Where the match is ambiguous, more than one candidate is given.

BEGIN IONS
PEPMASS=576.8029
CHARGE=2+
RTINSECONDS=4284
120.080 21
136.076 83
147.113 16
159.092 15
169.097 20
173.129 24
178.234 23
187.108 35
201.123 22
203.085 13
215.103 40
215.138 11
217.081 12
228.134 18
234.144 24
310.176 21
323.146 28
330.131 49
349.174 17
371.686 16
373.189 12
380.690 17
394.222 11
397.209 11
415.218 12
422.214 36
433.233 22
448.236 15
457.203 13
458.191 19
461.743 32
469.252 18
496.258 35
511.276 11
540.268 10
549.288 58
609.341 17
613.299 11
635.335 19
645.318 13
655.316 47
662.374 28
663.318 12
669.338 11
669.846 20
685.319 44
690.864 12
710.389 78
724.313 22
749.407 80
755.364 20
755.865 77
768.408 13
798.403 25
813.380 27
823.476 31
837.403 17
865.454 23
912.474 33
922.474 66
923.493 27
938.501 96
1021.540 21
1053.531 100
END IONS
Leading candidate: VDDITLWYK
Probability correct: 0.99
Other possibilities: nothing close
Chemical formula: C55H81N11O16
Explained intensity: 34%
Backbone bonds with an ion: 8 of 8
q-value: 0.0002
Observed mass: 1151.591 Da
Annotation:
y1 147.113
y2 310.176
y3 496.258
y4 609.341
y5 710.389
y6 823.476
y7 938.501
y8 1053.531
b2 215.103
b3 330.131
a2 187.108
Y immonium 136.076
W immonium 159.092

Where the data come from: Digestion was done with trypsin. Instrument: Orbitrap Fusion Lumos, HCD.